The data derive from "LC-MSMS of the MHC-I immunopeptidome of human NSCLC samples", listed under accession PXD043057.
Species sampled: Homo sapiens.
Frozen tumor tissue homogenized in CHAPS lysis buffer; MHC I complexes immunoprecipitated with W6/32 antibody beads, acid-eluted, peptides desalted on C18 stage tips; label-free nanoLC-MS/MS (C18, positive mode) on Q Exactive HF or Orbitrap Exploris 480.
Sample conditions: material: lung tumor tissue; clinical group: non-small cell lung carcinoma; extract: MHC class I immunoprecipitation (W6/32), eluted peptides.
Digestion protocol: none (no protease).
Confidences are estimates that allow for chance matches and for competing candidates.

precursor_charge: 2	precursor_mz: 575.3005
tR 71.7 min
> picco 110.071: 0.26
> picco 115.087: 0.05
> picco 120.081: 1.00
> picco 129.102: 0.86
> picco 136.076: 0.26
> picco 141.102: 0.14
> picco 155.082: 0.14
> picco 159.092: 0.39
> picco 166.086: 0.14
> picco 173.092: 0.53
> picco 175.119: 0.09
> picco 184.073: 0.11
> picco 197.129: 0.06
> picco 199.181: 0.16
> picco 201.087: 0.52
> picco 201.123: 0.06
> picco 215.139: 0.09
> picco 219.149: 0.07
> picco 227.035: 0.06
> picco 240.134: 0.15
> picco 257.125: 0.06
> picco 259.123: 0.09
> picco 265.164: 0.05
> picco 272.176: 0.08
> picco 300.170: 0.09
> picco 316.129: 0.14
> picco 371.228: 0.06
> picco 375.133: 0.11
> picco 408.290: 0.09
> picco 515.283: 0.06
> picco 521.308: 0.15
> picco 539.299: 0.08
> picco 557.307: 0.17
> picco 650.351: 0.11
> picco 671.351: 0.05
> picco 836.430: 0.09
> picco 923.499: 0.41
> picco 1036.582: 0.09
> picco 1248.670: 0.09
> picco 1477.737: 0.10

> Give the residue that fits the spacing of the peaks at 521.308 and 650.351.
Gap 129.043: glutamate (E), residue mass 129.043.

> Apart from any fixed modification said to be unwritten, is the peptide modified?
None.

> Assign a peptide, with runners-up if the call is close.
- AEIWEKLNF - 0.99

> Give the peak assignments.
y1+ at 166.086; y4+ at 521.308; y5+ at 650.351; y6+ at 836.430; b2+ at 201.087; a2+ at 173.092; int. EKL at 371.228; int. IWEK at 557.307; immonium F at 120.081; immonium W at 159.092